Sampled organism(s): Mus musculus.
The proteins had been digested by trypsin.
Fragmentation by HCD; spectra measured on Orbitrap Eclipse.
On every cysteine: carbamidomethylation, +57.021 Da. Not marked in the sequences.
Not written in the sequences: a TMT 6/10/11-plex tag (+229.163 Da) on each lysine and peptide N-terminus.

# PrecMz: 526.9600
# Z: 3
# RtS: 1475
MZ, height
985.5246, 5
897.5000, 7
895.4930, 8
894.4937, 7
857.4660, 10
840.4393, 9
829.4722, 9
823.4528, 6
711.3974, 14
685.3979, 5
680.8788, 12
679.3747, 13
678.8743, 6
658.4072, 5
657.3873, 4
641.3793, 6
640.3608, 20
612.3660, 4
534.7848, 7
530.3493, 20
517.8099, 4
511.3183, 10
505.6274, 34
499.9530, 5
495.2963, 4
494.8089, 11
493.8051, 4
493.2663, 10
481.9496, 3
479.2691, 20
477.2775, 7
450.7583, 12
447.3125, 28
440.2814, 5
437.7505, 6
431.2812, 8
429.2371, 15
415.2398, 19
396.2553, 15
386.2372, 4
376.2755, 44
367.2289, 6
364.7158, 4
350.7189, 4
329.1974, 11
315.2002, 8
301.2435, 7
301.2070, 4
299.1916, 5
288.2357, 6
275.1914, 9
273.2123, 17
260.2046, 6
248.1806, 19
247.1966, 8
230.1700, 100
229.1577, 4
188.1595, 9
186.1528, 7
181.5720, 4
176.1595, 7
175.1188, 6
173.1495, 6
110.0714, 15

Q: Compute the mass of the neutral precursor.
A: That works out to 1577.858 Da: (m/z − 1.00728) × 3.

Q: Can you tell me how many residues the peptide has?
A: It contains 10 residues.

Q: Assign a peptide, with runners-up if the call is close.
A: ARAEAEQM[+15.9949]AK
Confidence: very high
Also possible: none found

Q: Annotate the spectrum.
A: 230.1700: intact tag, 376.2755: y1, 505.6274: precursor-CH4SO 3+, 447.3125: y2, 530.3493: y3-CH4SO, 640.3608: b4-NH3, 273.2123: a1, 429.2371: b6 2+, 711.3974: b5-NH3, 329.1974: b4 2+, 857.4660: b6, 493.2663: b7 2+, 511.3183: b3-NH3, 840.4393: b6-NH3, 829.4722: a6, 658.4072: y4-CH4SO, 440.2814: b2-NH3, 985.5246: b7, 364.7158: b5 2+, 229.1577: b2 2+, 301.2070: b1, 657.3873: b4

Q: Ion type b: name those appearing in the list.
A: b1, b2, b4, b5, b6 and b7.

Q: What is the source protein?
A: Flotillin-1 (Flot1, O08917), residues 331 to 340.